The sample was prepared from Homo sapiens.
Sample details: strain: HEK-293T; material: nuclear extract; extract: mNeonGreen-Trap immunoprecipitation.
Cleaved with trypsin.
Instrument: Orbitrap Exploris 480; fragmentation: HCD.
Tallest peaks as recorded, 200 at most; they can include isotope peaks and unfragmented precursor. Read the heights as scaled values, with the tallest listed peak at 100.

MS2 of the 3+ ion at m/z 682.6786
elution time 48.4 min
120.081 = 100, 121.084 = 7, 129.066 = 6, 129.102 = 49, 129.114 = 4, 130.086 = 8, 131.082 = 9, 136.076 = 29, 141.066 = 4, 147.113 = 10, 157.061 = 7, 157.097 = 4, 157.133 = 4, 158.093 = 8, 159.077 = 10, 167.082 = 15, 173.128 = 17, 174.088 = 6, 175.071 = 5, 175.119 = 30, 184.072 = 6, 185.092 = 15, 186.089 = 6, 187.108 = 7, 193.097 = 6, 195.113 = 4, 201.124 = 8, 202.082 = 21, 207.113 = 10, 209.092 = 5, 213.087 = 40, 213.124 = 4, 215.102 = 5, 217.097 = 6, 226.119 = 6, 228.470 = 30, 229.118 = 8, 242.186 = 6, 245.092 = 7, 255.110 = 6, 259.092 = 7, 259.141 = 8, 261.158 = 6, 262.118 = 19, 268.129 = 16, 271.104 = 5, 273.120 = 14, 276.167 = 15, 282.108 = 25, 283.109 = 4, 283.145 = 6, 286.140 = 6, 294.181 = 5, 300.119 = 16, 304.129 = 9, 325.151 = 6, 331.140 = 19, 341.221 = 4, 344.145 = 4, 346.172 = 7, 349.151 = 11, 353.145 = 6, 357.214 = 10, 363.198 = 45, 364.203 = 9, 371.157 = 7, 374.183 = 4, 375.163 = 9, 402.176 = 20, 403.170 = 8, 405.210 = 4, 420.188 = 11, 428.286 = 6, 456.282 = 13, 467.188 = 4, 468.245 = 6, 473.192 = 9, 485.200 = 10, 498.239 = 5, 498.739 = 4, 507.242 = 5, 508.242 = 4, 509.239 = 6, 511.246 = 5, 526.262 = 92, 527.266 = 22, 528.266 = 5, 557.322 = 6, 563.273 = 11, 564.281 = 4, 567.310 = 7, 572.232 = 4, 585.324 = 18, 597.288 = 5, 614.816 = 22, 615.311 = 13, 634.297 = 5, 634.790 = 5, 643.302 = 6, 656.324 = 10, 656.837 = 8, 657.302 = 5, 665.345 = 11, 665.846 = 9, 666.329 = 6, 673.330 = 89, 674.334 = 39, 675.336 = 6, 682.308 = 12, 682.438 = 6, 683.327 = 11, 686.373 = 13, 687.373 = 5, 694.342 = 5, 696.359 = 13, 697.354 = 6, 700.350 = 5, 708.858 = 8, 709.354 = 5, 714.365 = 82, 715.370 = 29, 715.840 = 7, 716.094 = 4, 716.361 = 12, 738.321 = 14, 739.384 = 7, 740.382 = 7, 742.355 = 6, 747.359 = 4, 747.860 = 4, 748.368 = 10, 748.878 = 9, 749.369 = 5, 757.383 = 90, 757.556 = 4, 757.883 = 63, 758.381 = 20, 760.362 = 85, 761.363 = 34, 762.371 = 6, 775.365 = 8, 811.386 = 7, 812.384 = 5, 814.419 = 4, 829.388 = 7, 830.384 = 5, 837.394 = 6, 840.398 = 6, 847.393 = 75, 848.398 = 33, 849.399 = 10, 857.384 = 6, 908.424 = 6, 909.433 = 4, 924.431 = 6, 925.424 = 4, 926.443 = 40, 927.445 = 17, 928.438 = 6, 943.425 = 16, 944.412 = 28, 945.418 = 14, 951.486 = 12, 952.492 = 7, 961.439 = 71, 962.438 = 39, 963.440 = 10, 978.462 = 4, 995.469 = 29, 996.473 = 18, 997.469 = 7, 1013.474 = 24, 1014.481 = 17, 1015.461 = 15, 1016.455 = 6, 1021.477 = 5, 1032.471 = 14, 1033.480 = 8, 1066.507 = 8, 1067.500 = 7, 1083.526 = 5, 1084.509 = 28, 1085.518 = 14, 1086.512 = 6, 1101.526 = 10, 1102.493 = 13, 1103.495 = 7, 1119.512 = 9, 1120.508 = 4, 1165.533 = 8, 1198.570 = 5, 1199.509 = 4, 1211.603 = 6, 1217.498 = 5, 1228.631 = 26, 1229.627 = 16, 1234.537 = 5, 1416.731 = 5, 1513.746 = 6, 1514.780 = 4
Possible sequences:
1) AALGHLAGEAAAAPGPGTPCASR | low
Measured neutral mass: 2045.014 Da
Assigned peaks:
- imm R, 129.114
- y1-NH3, 158.093
- y1, 175.119
- y11-H2O++, 498.239
- y11-H2O++ 13C, 498.739
- y11++, 507.242
- y6, 634.297
- b18-H2O++, 748.368
- b18++, 757.383
- b18++ 13C, 757.883
- b18++ 13C2, 758.381
- y10-H2O, 924.431
- y11-H2O, 995.469
- y11-H2O 13C, 996.473
- y11-H2O 13C2, 997.469
- y11, 1013.474
- y11 13C, 1014.481
- y12-H2O, 1066.507
- y12, 1084.509
- y12 13C, 1085.518
- y12 13C2, 1086.512
- b18, 1513.746